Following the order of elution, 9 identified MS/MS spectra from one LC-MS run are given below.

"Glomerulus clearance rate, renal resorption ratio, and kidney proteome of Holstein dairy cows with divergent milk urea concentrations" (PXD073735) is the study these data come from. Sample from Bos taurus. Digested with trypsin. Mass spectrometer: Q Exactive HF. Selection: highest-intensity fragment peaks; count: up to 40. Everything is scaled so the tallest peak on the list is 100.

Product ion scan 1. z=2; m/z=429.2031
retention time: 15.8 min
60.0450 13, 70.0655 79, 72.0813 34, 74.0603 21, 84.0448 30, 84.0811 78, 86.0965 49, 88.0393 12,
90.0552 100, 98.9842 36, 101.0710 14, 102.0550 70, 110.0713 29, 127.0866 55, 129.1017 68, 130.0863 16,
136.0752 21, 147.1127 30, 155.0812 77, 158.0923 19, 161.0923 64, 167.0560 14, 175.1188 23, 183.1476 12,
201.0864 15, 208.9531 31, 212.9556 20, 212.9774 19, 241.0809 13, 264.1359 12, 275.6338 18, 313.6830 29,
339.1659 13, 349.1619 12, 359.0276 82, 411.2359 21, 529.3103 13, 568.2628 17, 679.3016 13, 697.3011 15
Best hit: GPPSTQEAA
Conf.: very strong
Marked peaks:
60.0450: Imm-S
70.0655: Imm-P
74.0603: Imm-T
84.0448: Imm-E-18
90.0552: y1
101.0710: Imm-Q
102.0550: Imm-E
127.0866: a2
155.0812: b2
161.0923: y2
339.1659: b4
568.2628: b6
679.3016: b7-18

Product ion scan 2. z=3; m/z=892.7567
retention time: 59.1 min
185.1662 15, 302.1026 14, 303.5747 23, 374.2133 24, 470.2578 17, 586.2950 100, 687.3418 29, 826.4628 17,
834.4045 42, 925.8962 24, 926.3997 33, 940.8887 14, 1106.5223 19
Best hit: VIQEVSGLPSEGAC(+71.04)EGSQFTPDAQR
Conf.: strong
Marked peaks:
185.1662: a2
374.2133: y3
470.2578: b4
586.2950: y5
687.3418: y6
826.4628: b8
834.4045: y7
925.8962: y17^2+
926.3997: y17^2+ M+1
1106.5223: y10

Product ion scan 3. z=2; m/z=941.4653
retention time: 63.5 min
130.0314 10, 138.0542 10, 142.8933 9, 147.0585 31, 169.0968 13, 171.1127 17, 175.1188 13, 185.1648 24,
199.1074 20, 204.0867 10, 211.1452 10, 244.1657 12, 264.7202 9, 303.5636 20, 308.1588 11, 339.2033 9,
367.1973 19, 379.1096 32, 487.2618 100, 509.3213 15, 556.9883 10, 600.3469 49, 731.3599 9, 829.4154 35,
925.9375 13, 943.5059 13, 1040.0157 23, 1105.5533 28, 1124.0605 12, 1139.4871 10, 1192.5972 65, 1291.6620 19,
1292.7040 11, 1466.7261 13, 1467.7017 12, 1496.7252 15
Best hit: LVC(+71.04)GM(+15.99)VSYLNDLPSQR
Conf.: strong
Marked peaks:
175.1188: y1
185.1648: a2
211.1452: internal LP
379.1096: internal C(+71.04)GM(+15.99)
487.2618: y4
600.3469: y5
829.4154: y7
1105.5533: y9
1192.5972: y10
1291.6620: y11

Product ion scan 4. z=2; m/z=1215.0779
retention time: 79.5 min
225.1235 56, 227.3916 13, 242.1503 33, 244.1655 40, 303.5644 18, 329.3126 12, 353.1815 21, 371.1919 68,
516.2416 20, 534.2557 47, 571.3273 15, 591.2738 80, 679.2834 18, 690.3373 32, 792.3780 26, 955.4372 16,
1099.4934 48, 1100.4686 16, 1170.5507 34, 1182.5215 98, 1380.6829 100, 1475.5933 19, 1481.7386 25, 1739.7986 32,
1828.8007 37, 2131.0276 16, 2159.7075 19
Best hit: (+42.01)-SLQYGVEETPLAGSYGAADSFPK
Conf.: very strong
Marked peaks:
225.1235: b2-18
242.1503: internal LQ
244.1655: y2
353.1815: b3-18
371.1919: b3
516.2416: b4-18
534.2557: b4
591.2738: b5
690.3373: b6
792.3780: y8
955.4372: y9
1099.4934: y11
1170.5507: y12
1380.6829: y14
1481.7386: y15
1739.7986: y17

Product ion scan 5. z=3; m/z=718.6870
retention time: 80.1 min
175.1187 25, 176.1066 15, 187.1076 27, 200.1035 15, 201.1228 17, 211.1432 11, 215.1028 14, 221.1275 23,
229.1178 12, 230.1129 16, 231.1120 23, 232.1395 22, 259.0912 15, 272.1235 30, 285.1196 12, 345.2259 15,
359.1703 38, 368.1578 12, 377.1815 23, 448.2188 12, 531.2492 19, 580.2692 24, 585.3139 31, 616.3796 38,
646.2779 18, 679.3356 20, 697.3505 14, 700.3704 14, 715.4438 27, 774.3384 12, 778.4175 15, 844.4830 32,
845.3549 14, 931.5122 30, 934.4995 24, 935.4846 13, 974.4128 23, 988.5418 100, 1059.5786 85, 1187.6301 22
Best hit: DVGLPLC(+71.04)QALVEAQDGSPDR
Conf.: strong
Marked peaks:
175.1187: y1
187.1076: a2
215.1028: b2
272.1235: b3
531.2492: y5
646.2779: y6
774.3384: y7
974.4128: y9

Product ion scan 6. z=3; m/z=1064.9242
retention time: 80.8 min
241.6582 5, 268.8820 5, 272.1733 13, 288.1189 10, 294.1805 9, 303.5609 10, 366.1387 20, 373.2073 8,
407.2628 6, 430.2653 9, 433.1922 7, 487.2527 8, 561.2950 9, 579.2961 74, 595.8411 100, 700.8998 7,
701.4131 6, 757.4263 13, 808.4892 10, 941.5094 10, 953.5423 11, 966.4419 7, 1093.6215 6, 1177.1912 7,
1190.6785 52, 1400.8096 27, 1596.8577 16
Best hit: ATDIPSAPSPPPTPAPVPVPLPPSTPAPIPVSK
Conf.: strong
Marked peaks:
272.1733: y5^2+
288.1189: b3
294.1805: internal PVP
407.2628: internal PVPL
430.2653: y4
595.8411: y12^2+
700.8998: y14^2+
808.4892: y8
1093.6215: y11
1177.1912: y24^2+
1190.6785: y12
1400.8096: y14

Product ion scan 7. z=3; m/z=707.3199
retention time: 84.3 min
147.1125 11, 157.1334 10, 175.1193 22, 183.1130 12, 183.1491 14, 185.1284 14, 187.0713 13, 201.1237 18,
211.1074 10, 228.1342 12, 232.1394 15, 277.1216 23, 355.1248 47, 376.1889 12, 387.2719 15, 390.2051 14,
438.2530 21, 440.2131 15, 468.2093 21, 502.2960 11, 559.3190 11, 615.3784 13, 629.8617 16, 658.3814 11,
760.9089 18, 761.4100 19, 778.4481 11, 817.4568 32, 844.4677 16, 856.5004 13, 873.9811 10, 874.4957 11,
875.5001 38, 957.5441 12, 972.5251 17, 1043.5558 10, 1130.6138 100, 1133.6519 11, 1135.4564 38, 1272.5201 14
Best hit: LNC(+71.04)SLFVHPWDMQMDGR
Conf.: strong
Marked peaks:
175.1193: y1
211.1074: b2-17
228.1342: b2
232.1394: y2
1135.4564: y9
1272.5201: y10

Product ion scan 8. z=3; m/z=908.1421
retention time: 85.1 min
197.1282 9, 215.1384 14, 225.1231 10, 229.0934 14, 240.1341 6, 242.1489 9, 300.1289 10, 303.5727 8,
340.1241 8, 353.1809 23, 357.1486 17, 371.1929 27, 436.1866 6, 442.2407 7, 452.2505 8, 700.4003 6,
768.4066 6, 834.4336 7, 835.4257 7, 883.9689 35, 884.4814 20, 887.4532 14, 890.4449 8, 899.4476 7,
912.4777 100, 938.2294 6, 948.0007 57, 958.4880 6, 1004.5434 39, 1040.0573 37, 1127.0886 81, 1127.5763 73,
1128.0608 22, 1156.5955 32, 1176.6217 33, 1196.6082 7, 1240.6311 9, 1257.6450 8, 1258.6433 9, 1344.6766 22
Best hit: EIQVC(+71.04)ALAGPNQGIAEILMNRPSAR
Conf.: strong
Marked peaks:
215.1384: a2
225.1231: b2-18
242.1489: internal IQ
300.1289: internal NQG
353.1809: b3-18
371.1929: b3
452.2505: b4-18
883.9689: y16^2+
912.4777: y17^2+
948.0007: y18^2+
1004.5434: y19^2+
1040.0573: y20^2+
1127.0886: y21^2+
1176.6217: y22^2+
1240.6311: y23^2+

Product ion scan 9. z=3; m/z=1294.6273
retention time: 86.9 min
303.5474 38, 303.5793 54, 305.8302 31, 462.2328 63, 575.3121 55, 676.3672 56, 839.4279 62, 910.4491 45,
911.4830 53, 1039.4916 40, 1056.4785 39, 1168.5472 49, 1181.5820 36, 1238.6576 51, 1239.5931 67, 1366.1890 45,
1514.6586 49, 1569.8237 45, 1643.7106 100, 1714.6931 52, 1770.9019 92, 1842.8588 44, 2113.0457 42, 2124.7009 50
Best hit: AMAEINERPIIFALSNPTAQAEC(+71.04)TAEEAYTLTEGR
Conf.: strong
Marked peaks:
462.2328: y4
575.3121: y5
676.3672: y6
839.4279: y7
910.4491: y8
1039.4916: y9
1056.4785: y19^2+
1168.5472: y10
1238.6576: b11
1239.5931: y11
1514.6586: y13
1569.8237: b14
1643.7106: y14
1770.9019: b16